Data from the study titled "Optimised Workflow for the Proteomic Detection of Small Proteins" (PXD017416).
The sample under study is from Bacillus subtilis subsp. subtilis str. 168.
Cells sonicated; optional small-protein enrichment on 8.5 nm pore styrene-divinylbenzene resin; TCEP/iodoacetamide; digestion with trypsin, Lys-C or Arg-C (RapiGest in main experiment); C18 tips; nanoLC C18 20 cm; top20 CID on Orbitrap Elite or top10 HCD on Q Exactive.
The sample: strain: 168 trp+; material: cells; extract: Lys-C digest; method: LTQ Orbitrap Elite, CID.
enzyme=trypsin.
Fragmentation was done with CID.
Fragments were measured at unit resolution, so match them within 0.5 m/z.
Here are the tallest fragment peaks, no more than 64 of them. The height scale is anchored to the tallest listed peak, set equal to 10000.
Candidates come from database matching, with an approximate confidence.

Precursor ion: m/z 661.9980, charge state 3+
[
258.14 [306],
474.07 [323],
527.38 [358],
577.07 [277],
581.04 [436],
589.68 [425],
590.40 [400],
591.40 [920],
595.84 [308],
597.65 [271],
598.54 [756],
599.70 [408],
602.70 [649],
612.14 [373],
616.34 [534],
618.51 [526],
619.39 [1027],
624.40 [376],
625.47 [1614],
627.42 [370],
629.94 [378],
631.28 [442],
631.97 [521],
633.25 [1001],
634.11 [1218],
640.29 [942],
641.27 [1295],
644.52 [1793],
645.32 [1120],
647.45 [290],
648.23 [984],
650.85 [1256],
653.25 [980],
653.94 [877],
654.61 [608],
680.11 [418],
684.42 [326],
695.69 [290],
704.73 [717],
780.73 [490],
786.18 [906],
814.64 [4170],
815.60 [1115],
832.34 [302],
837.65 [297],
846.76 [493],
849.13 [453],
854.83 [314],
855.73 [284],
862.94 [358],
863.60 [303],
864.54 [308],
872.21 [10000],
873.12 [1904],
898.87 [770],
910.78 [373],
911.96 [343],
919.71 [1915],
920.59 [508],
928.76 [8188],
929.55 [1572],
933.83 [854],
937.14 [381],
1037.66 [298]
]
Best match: KIDGYTSVGTRSQPSMEK
Confidence: almost certain
Modifications: none
Chemical formula: C83H138N24O30S
Theoretical neutral mass: 1982.9731 Da
Taxon: Bacillus subtilis
Stretches of unproven order: Y5-T6, S7-V8, G9-S12, P14-K18
Fragment assignments: 258.14 y2-H2O+ | 591.40 y5+ | 619.39 y17+++ | 633.25 b12++ | 653.94 y12++ | 786.18 y14++ | 814.64 y15++ | 864.54 b8+ | 872.21 y16++ | 919.71 b17++ or y17-H2O++ | 928.76 y17++